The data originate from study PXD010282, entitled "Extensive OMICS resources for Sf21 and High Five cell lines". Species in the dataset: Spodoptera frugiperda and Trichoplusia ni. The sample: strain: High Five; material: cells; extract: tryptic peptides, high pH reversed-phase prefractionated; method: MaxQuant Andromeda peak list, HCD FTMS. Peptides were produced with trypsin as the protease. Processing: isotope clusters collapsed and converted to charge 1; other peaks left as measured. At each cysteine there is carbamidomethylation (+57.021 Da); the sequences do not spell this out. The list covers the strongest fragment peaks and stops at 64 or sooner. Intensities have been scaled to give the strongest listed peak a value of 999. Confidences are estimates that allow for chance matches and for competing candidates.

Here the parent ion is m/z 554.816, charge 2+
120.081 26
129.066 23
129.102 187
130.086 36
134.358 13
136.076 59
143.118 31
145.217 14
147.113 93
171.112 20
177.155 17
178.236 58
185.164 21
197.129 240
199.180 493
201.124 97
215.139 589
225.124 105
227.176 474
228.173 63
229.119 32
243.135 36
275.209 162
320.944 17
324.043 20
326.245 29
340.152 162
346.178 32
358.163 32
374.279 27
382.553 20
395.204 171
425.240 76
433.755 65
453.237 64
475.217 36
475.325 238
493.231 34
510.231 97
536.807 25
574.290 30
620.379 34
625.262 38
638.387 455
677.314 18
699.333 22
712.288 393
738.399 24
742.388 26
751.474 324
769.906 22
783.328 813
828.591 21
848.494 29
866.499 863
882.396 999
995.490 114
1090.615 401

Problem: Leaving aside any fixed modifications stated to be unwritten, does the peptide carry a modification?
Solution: Nope.

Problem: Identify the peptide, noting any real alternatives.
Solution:
* EIDLYTVKK - firm

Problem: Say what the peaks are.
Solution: 147.113 -> y1 +K, 275.209 -> y2 +K, 374.279 -> y3 +V, 475.325 -> y4 +T, 638.387 -> y5 +Y, 751.474 -> y6 +L, 866.499 -> y7 +D, 433.755 -> y7++, 243.135 -> b2 +EI, 358.163 -> b3 +D, 129.102 -> y1-H2O, 130.086 -> y1-NH3, 620.379 -> y5-H2O, 848.494 -> y7-H2O, 425.240 -> y7-NH3++, 225.124 -> b2-H2O, 340.152 -> b3-H2O, 453.237 -> b4-H2O, 215.139 -> a2, 493.231 -> internal-DLYT, 136.076 -> immonium Y

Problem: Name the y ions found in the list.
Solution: y1, y2, y3, y4, y5, y6 and y7.